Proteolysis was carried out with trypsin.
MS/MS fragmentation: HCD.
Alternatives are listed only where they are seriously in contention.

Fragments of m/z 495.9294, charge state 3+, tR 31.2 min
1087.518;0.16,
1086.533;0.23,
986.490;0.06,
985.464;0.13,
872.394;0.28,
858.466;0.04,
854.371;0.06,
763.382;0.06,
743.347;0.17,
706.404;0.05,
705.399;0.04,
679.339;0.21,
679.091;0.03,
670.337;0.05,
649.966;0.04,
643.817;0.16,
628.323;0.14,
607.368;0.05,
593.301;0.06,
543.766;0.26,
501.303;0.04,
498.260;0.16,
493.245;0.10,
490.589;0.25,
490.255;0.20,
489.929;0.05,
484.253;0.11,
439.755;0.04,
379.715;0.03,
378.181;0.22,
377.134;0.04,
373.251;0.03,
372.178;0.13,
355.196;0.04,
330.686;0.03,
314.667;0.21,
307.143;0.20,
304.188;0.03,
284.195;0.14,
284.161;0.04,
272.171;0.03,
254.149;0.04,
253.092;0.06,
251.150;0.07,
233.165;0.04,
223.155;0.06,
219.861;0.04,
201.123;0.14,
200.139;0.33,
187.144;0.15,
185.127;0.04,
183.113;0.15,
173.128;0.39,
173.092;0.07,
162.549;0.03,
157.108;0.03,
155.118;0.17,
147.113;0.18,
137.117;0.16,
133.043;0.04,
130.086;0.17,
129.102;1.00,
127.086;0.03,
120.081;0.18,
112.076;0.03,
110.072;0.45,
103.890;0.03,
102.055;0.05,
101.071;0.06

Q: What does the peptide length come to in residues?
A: A total of 13 residues.

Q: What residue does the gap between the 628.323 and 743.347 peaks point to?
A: The gap is 115.024, which matches aspartate (D), residue mass 115.027.

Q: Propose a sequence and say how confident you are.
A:
- KATVTLEDHLAC[Carbamidomethyl]K, confident, 99%

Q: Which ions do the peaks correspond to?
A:
129.102 → y1-H2O
110.072 → Imm-H
173.128 → int. TV-CO
200.139 → b2
872.394 → y7
543.766 → y9²⁺
490.589 → precursor-NH3³⁺ 13C
1086.533 → y9
378.181 → y3
314.667 → y5²⁺
679.339 → y12²⁺
490.255 → precursor-NH3³⁺
307.143 → y2
147.113 → y1
743.347 → y6
130.086 → y1-NH3
498.260 → b9²⁺
643.817 → y11²⁺
183.113 → b2-NH3
628.323 → y5
201.123 → int. TV
985.464 → y8
372.178 → y6²⁺
493.245 → y8²⁺
251.150 → int. HL
173.092 → int. AT
593.301 → y10²⁺
854.371 → y7-H2O
223.155 → int. HL-CO
253.092 → int. DH
102.055 → Imm-E
670.337 → b12²⁺
489.929 → precursor-H2O³⁺
133.043 → Imm-C(cam)
501.303 → b5
858.466 → b8
185.127 → int. LA
284.161 → b3-NH3

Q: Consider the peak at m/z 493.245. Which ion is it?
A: The signal at m/z 493.245 corresponds to y8²⁺, namely the last 8 residues (LEDHLACK), charge 2+.